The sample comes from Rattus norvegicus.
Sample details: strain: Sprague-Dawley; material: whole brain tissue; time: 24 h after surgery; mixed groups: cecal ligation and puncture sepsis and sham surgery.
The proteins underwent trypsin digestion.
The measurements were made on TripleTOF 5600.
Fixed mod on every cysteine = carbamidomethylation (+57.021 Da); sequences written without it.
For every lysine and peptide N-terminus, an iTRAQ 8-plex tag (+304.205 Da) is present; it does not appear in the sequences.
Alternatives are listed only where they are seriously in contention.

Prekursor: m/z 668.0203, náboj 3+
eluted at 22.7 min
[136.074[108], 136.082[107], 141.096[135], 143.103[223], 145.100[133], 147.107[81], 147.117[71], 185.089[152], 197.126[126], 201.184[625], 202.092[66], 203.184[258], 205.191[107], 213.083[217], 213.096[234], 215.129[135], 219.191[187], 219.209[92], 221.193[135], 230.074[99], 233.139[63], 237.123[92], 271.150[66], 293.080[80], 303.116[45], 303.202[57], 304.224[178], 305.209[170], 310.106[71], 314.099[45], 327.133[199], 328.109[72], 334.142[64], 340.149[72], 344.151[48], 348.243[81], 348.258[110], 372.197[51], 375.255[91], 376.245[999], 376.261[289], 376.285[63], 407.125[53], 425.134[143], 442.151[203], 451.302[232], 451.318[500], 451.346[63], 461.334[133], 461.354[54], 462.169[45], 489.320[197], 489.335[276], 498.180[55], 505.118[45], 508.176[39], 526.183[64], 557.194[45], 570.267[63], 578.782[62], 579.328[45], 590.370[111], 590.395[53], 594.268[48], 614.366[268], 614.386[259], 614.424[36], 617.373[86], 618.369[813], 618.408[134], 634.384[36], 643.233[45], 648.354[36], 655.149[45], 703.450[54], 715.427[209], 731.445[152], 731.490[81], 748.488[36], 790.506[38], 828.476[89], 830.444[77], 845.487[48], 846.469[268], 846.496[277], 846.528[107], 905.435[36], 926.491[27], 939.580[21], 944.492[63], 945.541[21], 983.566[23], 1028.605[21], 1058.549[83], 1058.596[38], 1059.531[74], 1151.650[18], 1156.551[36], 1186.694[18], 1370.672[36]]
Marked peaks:
451.32,y1
614.39,y2
715.43,y3
830.44,y4
944.49,y5
1059.53,y6
1156.55,y7
578.78,y7^2
376.25,b1
489.34,b2
618.37,b3
731.45,b4
846.50,b5
1058.55,b7
926.49,y5-H2O
570.27,y7-NH3^2
828.48,b5-H2O
1370.67,b10-H2O
348.26,a1
461.33,a2
590.37,a3
328.11,internal DPD
442.15,internal DPDN
136.07,immonium Y
305.21,tag ion
Putative peptide: ALELDPDNDTYK
Assignment confidence: 99%
PTMs: only the fixed ones | Formula: C74[13C]14H140N20[15N]2O30 | Theoretical neutral mass: 2001.0516 Da | Protein: Small glutamine-rich tetratricopeptide repeat-containing protein alpha (Sgta, O70593) | Organism: Rattus norvegicus